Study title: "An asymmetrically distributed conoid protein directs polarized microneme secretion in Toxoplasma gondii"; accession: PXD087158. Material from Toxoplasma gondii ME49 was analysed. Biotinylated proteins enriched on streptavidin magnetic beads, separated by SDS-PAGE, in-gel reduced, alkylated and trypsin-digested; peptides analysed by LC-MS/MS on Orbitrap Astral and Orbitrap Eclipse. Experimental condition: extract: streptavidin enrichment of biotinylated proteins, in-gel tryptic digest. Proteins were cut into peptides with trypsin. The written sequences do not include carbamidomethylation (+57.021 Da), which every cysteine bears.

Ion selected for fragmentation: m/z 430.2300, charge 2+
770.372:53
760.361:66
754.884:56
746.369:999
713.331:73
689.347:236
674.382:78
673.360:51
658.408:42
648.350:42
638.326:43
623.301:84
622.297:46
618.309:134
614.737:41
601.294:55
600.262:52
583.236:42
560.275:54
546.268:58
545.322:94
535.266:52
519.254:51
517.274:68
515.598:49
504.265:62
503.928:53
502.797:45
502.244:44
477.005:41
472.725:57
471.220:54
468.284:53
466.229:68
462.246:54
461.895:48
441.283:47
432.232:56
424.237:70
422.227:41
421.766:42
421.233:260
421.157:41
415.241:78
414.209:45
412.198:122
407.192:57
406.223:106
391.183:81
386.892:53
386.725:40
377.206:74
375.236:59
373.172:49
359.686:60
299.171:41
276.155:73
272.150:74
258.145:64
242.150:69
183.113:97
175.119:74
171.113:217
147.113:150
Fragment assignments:
| m/z | ion |
|---|---|
| 147.113 | y1 |
| 276.155 | y2 |
| 391.183 | y3 |
| 504.265 | y4 |
| 618.309 | y5 |
| 689.347 | y6 |
| 746.369 | y7 |
| 171.113 | b2 |
| 242.150 | b3 |
| 258.145 | y2-H2O |
| 373.172 | y3-H2O |
| 299.171 | int ANI |
Peptide: LGANIDEK
Chance of being right: 0.99
Modifications: none; Precursor error: +0.9 ppm; Explained intensity: 40%; Cleavages seen: 7 of 7; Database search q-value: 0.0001; Organism: Toxoplasma gondii; Precursor neutral mass: 858.445 Da; Residues the ladder does not order: none